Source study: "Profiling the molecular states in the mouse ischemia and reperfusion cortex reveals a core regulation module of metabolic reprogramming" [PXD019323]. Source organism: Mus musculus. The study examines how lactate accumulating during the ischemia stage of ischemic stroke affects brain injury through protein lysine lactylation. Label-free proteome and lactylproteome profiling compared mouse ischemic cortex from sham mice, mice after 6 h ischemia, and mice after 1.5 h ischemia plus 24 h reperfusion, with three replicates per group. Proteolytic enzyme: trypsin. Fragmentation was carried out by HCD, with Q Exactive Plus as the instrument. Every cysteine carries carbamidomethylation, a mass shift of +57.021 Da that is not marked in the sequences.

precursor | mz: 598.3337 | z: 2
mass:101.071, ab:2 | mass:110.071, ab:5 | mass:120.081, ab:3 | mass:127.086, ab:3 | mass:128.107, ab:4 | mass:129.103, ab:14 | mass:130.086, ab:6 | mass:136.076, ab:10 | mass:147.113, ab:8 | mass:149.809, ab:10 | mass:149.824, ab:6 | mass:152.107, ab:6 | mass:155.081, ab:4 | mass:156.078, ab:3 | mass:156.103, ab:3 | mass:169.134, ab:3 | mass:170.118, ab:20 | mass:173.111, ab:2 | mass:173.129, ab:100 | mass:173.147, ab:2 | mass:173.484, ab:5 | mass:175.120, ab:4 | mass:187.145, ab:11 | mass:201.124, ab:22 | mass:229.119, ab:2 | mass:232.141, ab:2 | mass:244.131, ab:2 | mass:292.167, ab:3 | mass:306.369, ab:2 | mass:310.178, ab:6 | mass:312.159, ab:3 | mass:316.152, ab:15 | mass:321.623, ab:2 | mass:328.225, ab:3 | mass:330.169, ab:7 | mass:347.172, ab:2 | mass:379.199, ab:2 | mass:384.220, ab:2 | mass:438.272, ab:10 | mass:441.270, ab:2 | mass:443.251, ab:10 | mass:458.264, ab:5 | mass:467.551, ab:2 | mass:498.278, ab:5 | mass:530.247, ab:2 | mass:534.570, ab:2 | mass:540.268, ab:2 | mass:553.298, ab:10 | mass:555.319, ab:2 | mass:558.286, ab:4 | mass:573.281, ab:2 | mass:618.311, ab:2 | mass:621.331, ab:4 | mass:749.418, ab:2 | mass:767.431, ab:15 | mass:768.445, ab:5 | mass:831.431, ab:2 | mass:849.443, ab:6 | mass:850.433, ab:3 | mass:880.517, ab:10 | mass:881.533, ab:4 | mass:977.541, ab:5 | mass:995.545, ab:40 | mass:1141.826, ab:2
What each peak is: 129.10 y1-H2O; 130.09 y1-NH3; 136.08 imm(Y); 147.11 y1; 173.13 a2; 201.12 b2; 229.12 int. ID; 244.13 int. DK; 292.17 y2-H2O; 310.18 y2; 316.15 b3; 328.23 int. LK(hib); 330.17 int. K(hib)D; 384.22 y5++; 438.27 y3; 443.25 int. DLK(hib); 458.26 int. K(hib)DK; 498.28 y7++; 553.30 y4; 749.42 y5-H2O; 767.43 y5; 880.52 y6; 977.54 y7-H2O; 995.55 y7
Match: SIDLK(hib)DKYK, probable, 90%
Mods: hydroxyisobutyrylation on K5
Elemental formula: C54H90N12O18
Theoretical neutral mass: 1194.6496 Da
Matched intensity: 67%
Backbone bonds with an ion: 7 of 8
Species: Mus musculus
Neutral mass: 1194.653 Da
Residues whose order the peaks leave open: S1-I2